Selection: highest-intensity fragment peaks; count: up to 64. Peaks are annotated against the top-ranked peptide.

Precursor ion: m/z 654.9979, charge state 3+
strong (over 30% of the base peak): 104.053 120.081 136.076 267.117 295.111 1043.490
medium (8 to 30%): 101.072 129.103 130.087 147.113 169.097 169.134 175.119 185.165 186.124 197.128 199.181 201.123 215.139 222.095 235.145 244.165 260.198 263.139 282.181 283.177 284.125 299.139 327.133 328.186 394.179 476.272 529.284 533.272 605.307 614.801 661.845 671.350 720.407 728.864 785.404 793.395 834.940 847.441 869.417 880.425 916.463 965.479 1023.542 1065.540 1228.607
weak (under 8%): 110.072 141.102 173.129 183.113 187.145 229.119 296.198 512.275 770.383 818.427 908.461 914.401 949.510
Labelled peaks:
y1 147.11
y2 260.20
y4 476.27
y7 793.40
y8 880.43
y9 1043.49
y10 1228.61
y10++ 614.80
y11++ 671.35
y12++ 728.86
y13++ 785.40
y14++ 834.94
y15++ 916.46
b2 295.11
b3 394.18
y1-H2O 129.10
y1-NH3 130.09
b8-H2O 1065.54
b8-H2O++ 533.27
a2 267.12
int LD-CO 201.12
int LD 229.12
int YV-CO 235.15
int YV 263.14
int VLD 328.19
imm M 104.05
imm Y 136.08
Match: MYVLDLK[Carbamidomethyl]YSTSESEIK, 90%
PTMs: carbamidomethylation on K7
Theoretical neutral mass: 1961.9656 Da
Bonds covered: 12 of 15
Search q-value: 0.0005
Precursor neutral mass: 1961.972 Da

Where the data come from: Sample details: organism: Gallus gallus; fraction: high-pH fraction 7. The enzyme used for digestion was trypsin. Spectra were recorded on Q Exactive using HCD fragmentation.